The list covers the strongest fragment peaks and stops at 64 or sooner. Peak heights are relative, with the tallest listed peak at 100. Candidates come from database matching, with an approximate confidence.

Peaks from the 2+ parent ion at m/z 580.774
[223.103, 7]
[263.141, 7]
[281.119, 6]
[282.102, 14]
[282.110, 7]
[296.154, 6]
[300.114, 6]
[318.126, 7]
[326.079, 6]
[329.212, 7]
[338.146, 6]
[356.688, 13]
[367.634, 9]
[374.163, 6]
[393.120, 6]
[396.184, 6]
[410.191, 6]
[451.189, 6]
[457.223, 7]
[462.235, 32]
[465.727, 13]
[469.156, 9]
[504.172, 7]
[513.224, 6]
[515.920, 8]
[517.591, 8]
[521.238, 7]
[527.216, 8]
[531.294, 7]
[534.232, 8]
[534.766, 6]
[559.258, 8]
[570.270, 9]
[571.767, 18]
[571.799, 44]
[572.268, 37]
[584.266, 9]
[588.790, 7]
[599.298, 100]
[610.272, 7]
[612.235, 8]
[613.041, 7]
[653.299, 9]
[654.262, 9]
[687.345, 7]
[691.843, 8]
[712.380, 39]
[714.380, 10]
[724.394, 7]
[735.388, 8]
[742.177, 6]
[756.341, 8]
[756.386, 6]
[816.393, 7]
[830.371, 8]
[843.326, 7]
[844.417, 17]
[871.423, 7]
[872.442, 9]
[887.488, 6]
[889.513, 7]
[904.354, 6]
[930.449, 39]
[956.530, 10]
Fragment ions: {"b3-H2O": 300.114, "b3": 318.126, "y3": 462.235, "y7²⁺": 465.727, "prec-H2O²⁺": 571.767, "y4": 599.298, "y5": 712.380, "y7": 930.449}
ID: ETSMIHWTR
How sure: 98%
Modifications: none | Molecular formula: C50H77N15O15S | Calculated mass: 1159.5444 Da | Share of listed intensity explained: 34% | Cleavages seen: 5 of 8 | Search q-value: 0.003 | Neutral mass: 1159.533 Da | Residues the ladder does not order: E1-T2, W7-R9

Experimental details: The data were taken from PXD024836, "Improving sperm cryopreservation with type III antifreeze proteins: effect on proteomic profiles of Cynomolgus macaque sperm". Experimental condition: organism: Macaca fascicularis; material: sperm. Proteins were cut into peptides with trypsin. MS/MS acquired on timsTOF Pro.